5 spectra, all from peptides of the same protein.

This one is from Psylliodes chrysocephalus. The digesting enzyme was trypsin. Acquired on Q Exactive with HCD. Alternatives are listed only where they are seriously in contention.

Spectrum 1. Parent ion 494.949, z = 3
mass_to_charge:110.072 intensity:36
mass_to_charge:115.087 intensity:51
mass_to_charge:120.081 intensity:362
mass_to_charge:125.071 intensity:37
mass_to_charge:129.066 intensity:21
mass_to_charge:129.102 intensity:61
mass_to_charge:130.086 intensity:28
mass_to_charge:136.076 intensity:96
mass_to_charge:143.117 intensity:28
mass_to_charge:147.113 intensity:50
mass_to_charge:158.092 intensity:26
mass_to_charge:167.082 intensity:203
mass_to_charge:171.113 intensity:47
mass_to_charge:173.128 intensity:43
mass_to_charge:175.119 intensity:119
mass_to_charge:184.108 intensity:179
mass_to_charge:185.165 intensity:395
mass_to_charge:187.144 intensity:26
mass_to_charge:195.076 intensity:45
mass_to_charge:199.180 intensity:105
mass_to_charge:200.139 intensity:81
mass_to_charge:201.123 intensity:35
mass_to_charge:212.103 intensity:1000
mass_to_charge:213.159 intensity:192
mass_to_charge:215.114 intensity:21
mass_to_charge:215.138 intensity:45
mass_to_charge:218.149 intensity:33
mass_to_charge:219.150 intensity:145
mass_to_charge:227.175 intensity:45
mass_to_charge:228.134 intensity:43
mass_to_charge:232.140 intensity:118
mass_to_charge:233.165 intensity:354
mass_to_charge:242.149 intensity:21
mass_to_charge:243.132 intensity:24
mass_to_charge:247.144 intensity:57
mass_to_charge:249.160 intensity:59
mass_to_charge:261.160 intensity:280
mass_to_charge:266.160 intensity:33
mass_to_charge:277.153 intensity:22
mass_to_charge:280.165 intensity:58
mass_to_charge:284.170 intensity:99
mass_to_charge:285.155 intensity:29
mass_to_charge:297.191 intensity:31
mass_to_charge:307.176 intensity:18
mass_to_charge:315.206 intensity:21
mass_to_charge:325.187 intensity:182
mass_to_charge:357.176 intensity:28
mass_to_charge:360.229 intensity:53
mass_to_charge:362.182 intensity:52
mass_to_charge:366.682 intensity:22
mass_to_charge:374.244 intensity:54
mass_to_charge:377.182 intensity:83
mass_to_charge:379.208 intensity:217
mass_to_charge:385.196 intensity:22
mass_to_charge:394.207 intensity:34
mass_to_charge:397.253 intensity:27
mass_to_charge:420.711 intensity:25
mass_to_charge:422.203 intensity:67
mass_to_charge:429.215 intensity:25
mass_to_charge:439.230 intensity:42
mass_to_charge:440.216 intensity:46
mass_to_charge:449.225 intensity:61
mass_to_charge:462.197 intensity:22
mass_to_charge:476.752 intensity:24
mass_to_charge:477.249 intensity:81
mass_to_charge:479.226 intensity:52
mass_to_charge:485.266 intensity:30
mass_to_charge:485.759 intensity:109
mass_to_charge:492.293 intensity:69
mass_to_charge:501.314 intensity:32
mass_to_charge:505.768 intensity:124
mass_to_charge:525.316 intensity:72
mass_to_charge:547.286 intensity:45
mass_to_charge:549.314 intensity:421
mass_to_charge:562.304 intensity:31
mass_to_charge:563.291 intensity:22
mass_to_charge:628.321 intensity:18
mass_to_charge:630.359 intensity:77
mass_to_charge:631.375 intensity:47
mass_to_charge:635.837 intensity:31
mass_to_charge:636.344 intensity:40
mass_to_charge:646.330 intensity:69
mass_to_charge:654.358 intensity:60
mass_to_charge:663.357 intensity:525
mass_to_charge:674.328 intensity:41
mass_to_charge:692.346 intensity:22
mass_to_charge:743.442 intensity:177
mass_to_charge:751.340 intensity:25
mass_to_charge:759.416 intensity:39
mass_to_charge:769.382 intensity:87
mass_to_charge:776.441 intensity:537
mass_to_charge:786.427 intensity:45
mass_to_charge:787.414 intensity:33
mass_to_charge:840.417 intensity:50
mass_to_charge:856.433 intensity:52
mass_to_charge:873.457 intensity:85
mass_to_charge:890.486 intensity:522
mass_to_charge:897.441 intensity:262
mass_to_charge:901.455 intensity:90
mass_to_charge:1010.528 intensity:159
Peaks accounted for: [(147.113, "y_1 +K"), (284.170, "y_2 +H"), (397.253, "y_3 +I"), (525.316, "y_5 +GA"), (654.358, "y_6 +E"), (769.382, "y_7 +D"), (385.196, "y_7++"), (840.417, "y_8 +A"), (420.711, "y_8++"), (897.441, "y_9 +G"), (449.225, "y_9++"), (1010.528, "y_10 +L"), (505.768, "y_10++"), (562.304, "y_11++ +L"), (635.837, "y_12++ +F"), (213.159, "b_2 +VL"), (360.229, "b_3 +F"), (129.102, "y_1-H2O"), (130.086, "y_1-NH3"), (266.160, "y_2-H2O"), (636.344, "y_6-H2O"), (440.216, "y_9-H2O++"), (185.165, "a_2"), (242.149, "LGA internal"), (357.176, "LGAD internal"), (374.244, "LFL internal"), (379.208, "GAIH internal"), (110.072, "Imm-H"), (120.081, "Imm-F")]
Proposed sequence: VLFLLGADEGAIHK
Reliability: confident, 99%

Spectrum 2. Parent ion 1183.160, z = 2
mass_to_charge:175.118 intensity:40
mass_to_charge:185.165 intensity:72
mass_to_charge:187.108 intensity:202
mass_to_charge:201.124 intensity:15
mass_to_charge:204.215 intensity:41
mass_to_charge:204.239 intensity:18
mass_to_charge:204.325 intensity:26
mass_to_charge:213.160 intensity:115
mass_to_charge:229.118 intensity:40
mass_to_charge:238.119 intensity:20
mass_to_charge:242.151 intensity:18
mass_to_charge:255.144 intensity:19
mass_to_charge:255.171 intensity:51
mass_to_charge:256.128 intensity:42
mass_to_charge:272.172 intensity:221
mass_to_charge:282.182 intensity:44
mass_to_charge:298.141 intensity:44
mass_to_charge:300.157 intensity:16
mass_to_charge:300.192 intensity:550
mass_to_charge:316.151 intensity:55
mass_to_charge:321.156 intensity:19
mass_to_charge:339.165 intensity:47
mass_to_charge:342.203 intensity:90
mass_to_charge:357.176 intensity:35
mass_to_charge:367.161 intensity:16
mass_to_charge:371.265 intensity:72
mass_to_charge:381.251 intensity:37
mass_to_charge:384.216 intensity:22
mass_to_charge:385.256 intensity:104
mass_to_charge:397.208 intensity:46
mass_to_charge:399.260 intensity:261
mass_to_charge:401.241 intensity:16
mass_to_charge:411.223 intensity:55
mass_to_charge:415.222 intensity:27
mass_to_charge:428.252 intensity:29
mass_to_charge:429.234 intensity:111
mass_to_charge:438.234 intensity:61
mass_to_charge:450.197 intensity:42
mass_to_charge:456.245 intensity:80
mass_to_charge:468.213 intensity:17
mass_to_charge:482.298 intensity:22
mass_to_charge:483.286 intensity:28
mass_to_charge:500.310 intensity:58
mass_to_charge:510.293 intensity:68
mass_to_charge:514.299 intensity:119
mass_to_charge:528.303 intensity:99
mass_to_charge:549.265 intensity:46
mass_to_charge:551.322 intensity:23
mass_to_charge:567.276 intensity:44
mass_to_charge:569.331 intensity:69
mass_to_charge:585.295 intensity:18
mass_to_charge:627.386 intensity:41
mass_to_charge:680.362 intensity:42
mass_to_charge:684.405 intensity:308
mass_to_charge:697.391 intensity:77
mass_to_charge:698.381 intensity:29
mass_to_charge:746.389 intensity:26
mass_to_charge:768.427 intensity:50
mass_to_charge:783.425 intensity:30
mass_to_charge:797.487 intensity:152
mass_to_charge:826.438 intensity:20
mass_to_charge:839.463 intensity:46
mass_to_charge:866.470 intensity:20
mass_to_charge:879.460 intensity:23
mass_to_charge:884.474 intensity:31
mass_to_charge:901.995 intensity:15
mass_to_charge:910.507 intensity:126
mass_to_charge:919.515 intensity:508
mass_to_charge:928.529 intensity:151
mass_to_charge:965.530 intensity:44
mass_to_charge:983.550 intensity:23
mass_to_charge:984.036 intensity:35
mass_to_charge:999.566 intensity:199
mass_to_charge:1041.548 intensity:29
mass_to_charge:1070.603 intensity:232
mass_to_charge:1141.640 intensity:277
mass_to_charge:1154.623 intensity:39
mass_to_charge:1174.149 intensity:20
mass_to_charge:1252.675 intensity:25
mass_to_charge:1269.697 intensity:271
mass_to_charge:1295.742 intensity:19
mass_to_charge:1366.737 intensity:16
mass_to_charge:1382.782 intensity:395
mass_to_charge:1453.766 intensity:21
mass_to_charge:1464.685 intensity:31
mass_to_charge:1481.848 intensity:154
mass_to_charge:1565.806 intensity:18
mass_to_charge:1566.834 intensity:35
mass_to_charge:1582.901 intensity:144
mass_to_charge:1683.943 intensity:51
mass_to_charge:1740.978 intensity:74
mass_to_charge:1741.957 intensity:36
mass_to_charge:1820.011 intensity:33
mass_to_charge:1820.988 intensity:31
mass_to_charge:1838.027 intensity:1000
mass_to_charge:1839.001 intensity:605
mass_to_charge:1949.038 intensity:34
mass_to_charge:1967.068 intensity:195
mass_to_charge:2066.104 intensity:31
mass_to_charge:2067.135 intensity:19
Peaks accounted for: [(175.118, "y_1 +R"), (272.172, "y_2 +P"), (385.256, "y_3 +I"), (514.299, "y_4 +E"), (627.386, "y_5 +I"), (684.405, "y_6 +G"), (797.487, "y_7 +I"), (928.529, "y_8 +M"), (999.566, "y_9 +A"), (1070.603, "y_10 +A"), (1141.640, "y_11 +A"), (1269.697, "y_12 +Q"), (1382.782, "y_13 +L"), (1481.848, "y_14 +V"), (1582.901, "y_15 +T"), (1683.943, "y_16 +T"), (1740.978, "y_17 +G"), (1838.027, "y_18 +P"), (919.515, "y_18++"), (1967.068, "y_19 +E"), (984.036, "y_19++"), (187.108, "b_2 +SV"), (300.192, "b_3 +L"), (399.260, "b_4 +V"), (528.303, "b_5 +E"), (783.425, "b_8 +PGT"), (884.474, "b_9 +T"), (983.550, "b_10 +V"), (255.144, "y_2-NH3"), (1252.675, "y_12-NH3"), (1820.011, "y_18-H2O"), (1820.988, "y_18-NH3"), (1949.038, "y_19-H2O"), (282.182, "b_3-H2O"), (381.251, "b_4-H2O"), (510.293, "b_5-H2O"), (866.470, "b_9-H2O"), (965.530, "b_10-H2O"), (371.265, "a_4"), (500.310, "a_5"), (1174.149, "prec-H2O++"), (185.165, "VL-CO internal"), (201.124, "TV internal"), (213.160, "VL internal"), (229.118, "VE internal"), (238.119, "PGT-H2O internal"), (242.151, "LQ internal"), (256.128, "PGT internal"), (300.157, "GIE internal"), (342.203, "LVE internal"), (357.176, "PGTT internal"), (456.245, "PGTTV internal"), (569.331, "PGTTVL internal")]
Proposed sequence: SVLVEPGTTVLQAAAMIGIEIPR
Reliability: confident, 99%

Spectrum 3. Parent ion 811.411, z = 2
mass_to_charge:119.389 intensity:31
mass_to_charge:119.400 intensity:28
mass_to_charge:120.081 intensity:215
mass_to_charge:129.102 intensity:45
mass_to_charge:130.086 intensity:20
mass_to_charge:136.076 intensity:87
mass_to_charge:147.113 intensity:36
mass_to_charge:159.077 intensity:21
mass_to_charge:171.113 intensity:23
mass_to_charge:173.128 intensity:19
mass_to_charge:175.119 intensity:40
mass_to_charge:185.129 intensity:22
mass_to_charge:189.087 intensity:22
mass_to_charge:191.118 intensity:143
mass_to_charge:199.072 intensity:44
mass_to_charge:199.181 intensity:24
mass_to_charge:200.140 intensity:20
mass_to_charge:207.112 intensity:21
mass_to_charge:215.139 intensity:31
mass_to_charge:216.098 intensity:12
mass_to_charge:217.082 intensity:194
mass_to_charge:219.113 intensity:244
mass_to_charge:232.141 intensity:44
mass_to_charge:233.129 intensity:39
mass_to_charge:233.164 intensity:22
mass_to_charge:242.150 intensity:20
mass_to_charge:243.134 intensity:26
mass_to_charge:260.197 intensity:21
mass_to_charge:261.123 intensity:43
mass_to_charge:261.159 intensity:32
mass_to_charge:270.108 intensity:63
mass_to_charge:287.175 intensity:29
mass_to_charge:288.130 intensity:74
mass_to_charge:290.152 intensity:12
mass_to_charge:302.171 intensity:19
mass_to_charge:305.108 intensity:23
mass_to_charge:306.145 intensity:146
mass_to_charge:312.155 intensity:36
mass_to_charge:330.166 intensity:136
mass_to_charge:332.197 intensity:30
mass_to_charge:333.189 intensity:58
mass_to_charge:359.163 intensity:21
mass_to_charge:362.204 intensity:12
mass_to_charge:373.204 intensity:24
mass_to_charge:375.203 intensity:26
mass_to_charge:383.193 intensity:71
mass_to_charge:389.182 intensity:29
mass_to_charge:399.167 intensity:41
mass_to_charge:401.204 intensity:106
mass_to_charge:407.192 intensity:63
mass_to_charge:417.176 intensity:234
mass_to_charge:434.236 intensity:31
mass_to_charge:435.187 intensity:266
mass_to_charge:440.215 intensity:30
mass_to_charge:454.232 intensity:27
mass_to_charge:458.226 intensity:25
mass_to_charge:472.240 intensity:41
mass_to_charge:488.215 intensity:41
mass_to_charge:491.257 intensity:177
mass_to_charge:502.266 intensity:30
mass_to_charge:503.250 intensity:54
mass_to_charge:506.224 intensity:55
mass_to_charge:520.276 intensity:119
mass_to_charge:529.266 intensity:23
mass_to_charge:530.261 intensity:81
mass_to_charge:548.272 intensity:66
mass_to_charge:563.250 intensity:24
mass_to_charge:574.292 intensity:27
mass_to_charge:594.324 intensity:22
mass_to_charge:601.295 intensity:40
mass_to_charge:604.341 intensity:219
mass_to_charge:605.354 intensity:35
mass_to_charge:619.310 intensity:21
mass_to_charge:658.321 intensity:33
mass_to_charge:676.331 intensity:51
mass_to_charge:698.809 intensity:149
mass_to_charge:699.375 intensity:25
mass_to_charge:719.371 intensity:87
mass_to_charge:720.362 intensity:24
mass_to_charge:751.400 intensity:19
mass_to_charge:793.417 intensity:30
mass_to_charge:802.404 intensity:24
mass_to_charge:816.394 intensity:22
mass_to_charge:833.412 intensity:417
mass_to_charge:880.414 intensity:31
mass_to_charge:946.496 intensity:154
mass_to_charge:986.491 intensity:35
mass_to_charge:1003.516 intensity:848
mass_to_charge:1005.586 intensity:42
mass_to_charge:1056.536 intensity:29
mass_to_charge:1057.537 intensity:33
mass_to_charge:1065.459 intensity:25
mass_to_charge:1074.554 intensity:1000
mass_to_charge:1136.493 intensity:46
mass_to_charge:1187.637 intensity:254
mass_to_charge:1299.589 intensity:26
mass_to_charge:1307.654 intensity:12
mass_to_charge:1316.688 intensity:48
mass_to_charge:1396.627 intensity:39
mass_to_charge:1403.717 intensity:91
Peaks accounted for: [(175.119, "y_1 +R"), (232.141, "y_2 +G"), (333.189, "y_3 +T"), (434.236, "y_4 +T"), (491.257, "y_5 +G"), (604.341, "y_6 +L"), (719.371, "y_7 +D"), (833.412, "y_8 +N"), (946.496, "y_9 +I"), (1003.516, "y_10 +G"), (502.266, "y_10++"), (1074.554, "y_11 +A"), (1187.637, "y_12 +I"), (594.324, "y_12++"), (1316.688, "y_13 +E"), (1403.717, "y_14 +S"), (219.113, "b_2 +FA"), (306.145, "b_3 +S"), (435.187, "b_4 +E"), (548.272, "b_5 +I"), (619.310, "b_6 +A"), (676.331, "b_7 +G"), (816.394, "y_8-NH3"), (986.491, "y_10-NH3"), (1056.536, "y_11-H2O"), (1057.537, "y_11-NH3"), (529.266, "y_11-NH3++"), (417.176, "b_4-H2O"), (530.261, "b_5-H2O"), (601.295, "b_6-H2O"), (658.321, "b_7-H2O"), (191.118, "a_2"), (407.192, "a_4"), (520.276, "a_5"), (802.404, "prec-H2O++"), (159.077, "AS internal"), (171.113, "GI internal"), (185.129, "IA internal"), (189.087, "SE-CO internal"), (199.072, "SE-H2O internal"), (215.139, "EI-CO internal"), (217.082, "SE internal"), (242.150, "IAG internal"), (243.134, "EI internal"), (312.155, "SEI-H2O internal"), (330.166, "SEI internal"), (401.204, "ASEI internal"), (120.081, "Imm-F")]
Proposed sequence: FASEIAGINDLGTTGR
Reliability: confident, 99%

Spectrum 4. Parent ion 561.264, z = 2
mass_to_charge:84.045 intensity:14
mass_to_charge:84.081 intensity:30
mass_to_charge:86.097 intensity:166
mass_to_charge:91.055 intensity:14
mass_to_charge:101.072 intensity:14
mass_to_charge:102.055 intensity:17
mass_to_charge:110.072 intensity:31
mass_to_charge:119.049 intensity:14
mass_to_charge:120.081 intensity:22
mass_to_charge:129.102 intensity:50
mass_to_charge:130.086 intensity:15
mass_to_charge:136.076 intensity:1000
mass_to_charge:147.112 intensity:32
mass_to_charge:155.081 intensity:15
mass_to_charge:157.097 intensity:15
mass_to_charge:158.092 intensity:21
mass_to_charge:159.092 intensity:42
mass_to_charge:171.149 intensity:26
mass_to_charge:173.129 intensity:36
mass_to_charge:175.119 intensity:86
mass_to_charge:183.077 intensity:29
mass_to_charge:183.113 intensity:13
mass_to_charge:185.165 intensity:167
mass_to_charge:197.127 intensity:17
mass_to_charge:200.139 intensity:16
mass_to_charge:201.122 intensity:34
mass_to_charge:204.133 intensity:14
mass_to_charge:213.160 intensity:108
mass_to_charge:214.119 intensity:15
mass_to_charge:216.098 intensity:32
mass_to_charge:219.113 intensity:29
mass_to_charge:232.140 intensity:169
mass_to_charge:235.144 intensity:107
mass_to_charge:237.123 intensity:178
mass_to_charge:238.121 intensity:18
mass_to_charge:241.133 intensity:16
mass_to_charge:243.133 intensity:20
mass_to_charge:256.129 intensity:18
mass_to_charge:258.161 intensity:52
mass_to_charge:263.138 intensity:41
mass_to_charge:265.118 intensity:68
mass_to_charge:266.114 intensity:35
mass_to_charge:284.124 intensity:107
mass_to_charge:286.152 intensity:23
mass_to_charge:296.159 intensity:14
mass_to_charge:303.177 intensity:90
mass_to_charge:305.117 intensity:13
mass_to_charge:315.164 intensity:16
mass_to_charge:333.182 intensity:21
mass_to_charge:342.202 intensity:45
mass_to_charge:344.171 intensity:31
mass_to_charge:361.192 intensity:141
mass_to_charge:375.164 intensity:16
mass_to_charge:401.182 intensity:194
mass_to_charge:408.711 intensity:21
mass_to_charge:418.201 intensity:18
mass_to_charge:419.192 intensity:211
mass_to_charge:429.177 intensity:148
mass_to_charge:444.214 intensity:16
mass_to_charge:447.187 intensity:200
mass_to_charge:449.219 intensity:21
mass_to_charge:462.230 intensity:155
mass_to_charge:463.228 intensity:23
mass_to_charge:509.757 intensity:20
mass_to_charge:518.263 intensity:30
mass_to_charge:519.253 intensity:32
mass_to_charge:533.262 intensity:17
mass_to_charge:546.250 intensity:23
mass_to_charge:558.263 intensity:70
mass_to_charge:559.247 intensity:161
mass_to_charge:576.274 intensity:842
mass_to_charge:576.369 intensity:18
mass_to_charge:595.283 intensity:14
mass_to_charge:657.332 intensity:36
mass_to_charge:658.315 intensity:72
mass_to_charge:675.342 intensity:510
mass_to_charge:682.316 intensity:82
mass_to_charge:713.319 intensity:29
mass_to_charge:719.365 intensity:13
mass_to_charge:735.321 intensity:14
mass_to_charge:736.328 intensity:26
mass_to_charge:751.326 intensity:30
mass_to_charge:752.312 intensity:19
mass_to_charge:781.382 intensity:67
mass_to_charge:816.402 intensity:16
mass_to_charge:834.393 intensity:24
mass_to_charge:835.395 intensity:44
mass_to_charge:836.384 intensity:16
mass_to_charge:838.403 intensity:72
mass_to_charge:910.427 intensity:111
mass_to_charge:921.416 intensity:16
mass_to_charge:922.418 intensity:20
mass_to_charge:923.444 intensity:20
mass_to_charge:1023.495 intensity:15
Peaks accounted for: [(175.119, "y_1 +R"), (232.140, "y_2 +G"), (462.230, "y_4 +TE"), (576.274, "y_5 +N"), (675.342, "y_6 +V"), (838.403, "y_7 +Y"), (183.077, "b_2 +[-17.0265]-QA"), (284.124, "b_3 +T"), (447.187, "b_4 +Y"), (546.250, "b_5 +V"), (158.092, "y_1-NH3"), (558.263, "y_5-H2O"), (559.247, "y_5-NH3"), (657.332, "y_6-H2O"), (658.315, "y_6-NH3"), (922.418, "y_8-NH3"), (266.114, "b_3-H2O"), (429.177, "b_4-H2O"), (84.045, "a_1"), (155.081, "a_2"), (256.129, "a_3"), (419.192, "a_4"), (518.263, "a_5"), (214.119, "VN internal"), (216.098, "NT internal"), (235.144, "YV-CO internal"), (237.123, "TY-CO internal"), (263.138, "YV internal"), (265.118, "TY internal"), (315.164, "VNT internal"), (101.072, "Imm-Q"), (102.055, "Imm-E"), (136.076, "Imm-Y")]
Proposed sequence: [-17.0265]-QATYVNTEGR
Reliability: confident, 99%

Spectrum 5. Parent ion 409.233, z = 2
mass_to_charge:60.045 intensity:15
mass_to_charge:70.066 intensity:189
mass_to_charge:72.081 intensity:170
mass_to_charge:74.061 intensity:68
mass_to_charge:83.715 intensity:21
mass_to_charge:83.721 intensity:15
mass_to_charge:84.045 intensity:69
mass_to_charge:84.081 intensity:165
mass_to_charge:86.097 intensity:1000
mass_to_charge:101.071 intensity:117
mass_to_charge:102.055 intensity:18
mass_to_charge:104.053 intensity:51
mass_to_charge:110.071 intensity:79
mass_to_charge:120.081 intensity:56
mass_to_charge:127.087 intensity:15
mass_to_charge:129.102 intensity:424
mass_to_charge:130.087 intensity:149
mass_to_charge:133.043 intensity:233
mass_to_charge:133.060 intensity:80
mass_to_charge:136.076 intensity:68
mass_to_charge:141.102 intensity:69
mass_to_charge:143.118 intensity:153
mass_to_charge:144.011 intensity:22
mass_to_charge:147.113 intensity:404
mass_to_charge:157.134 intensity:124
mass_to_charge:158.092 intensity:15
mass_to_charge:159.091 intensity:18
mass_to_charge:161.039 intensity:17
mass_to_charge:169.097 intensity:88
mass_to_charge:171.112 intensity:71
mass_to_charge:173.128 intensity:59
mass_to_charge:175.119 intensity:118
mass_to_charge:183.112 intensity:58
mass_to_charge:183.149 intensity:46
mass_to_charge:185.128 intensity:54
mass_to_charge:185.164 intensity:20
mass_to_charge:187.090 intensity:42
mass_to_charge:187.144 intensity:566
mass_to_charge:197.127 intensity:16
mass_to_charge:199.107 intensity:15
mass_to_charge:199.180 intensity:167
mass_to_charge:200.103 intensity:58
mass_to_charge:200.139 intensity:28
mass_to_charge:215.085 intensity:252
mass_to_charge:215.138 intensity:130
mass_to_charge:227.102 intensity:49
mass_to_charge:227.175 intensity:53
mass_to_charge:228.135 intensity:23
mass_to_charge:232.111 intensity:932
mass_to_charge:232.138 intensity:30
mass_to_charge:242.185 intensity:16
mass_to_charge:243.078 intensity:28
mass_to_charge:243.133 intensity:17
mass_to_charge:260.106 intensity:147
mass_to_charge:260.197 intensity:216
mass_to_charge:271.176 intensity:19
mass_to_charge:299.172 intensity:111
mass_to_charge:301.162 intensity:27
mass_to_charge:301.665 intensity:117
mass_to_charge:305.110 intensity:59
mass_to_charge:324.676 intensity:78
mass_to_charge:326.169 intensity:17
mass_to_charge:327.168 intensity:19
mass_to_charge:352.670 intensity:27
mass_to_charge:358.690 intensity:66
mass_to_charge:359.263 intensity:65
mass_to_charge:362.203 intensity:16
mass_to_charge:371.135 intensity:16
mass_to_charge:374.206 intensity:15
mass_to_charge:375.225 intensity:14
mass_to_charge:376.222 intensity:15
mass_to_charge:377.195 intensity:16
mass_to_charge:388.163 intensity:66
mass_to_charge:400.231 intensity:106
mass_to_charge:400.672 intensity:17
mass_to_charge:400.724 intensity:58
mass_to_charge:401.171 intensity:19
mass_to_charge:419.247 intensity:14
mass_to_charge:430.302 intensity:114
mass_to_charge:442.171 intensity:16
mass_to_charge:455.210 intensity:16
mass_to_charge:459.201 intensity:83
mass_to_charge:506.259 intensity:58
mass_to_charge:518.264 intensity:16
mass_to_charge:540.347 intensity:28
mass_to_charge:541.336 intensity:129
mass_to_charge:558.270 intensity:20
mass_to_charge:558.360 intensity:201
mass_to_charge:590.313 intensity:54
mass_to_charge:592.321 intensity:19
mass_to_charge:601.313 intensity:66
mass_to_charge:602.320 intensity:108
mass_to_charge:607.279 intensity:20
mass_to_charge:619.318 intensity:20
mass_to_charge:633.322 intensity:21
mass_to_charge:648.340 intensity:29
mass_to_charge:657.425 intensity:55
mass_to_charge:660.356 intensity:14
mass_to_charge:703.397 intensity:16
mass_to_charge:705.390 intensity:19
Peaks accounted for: [(147.113, "y_1 +K"), (260.197, "y_2 +L"), (359.263, "y_3 +V"), (430.302, "y_4 +A"), (558.360, "y_5 +Q"), (657.425, "y_6 +V"), (260.106, "b_2 +C[+57.0215]V"), (388.163, "b_3 +Q"), (459.201, "b_4 +A"), (558.270, "b_5 +V"), (129.102, "y_1-H2O"), (130.087, "y_1-NH3"), (242.185, "y_2-H2O"), (541.336, "y_5-NH3"), (371.135, "b_3-NH3"), (442.171, "b_4-NH3"), (133.043, "a_1"), (232.111, "a_2"), (400.231, "prec-H2O++"), (400.724, "prec-NH3++"), (143.118, "AV-CO internal"), (171.112, "AV internal"), (200.103, "QA internal"), (200.139, "VQ-CO internal"), (228.135, "VQ internal"), (299.172, "VQA internal"), (72.081, "Imm-V"), (84.045, "Imm-Q-NH3"), (84.081, "Imm-K-NH3"), (86.097, "Imm-L/I"), (101.071, "Imm-Q")]
Proposed sequence: C[+57.0215]VQAVLK
Reliability: confident, 99%

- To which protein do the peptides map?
  NADH-ubiquinone oxidoreductase 75 kDa subunit, mitochondrial (PSYICH_LOCUS8781, A0A9P0D0V9).

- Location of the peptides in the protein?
  SVLVEPGTTVLQAAAMIGIEIPR (45-67), FASEIAGINDLGTTGR (194-209), VLFLLGADEGAIHK (549-562), QATYVNTEGR (598-607), CVQAVLK (715-721).

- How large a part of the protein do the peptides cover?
  Covered residues: 70/729 (10%).